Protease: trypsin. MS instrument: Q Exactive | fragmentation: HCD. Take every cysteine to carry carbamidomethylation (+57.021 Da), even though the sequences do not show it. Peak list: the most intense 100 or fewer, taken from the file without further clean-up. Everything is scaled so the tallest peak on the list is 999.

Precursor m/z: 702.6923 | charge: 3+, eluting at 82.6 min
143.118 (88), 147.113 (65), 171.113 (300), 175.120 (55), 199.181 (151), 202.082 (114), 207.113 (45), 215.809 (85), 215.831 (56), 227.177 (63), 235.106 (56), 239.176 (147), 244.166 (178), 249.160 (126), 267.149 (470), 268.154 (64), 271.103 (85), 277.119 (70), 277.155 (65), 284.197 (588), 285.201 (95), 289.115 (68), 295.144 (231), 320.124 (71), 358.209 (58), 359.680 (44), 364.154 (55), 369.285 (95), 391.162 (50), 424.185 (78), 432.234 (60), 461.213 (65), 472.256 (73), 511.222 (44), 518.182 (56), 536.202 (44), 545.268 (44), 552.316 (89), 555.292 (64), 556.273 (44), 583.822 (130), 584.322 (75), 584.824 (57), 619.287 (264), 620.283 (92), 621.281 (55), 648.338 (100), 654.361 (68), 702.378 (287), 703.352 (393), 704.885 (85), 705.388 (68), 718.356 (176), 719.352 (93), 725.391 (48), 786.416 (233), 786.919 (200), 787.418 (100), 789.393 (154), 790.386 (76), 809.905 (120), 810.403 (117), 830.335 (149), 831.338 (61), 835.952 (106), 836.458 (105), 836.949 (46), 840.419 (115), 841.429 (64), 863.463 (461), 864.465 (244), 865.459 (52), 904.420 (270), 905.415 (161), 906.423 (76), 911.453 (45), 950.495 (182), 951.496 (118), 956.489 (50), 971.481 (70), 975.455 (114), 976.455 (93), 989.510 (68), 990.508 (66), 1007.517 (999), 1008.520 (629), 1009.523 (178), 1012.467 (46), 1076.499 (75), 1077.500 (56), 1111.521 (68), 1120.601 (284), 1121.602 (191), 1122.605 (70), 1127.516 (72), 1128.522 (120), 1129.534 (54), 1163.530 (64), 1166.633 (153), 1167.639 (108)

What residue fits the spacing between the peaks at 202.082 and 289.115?
Observed 87.033, residue mass 87.032, matched to serine (S).

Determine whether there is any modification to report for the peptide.
No, nothing to report.

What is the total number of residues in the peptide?
18 residues in total.

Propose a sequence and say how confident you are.
SNSFVYLEPLPRELPCGK (prob. 99%)

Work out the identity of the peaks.
147.113 [y1], 461.213 [y4], 956.489 [y8], 1166.633 [y10], 583.822 [y10++], 648.338 [y11++], 704.885 [y12++], 786.416 [y13++], 835.952 [y14++], 202.082 [b2], 289.115 [b3], 271.103 [b3-H2O], 971.481 [b17-H2O++], 584.322 [y10++ isotope], 584.824 [y10++ 2nd isotope], 705.388 [y12++ isotope], 786.919 [y13++ isotope], 787.418 [y13++ 2nd isotope], 836.458 [y14++ isotope], 1167.639 [y10 isotope]
Another precursor seems to contribute: VALIGSPVDLTYR [z=2] - 171.113 [b2], 175.120 [y1], 284.197 [b3], 552.316 [y4], 863.463 [y7], 950.495 [y8], 1007.517 [y9], 1120.601 [y10]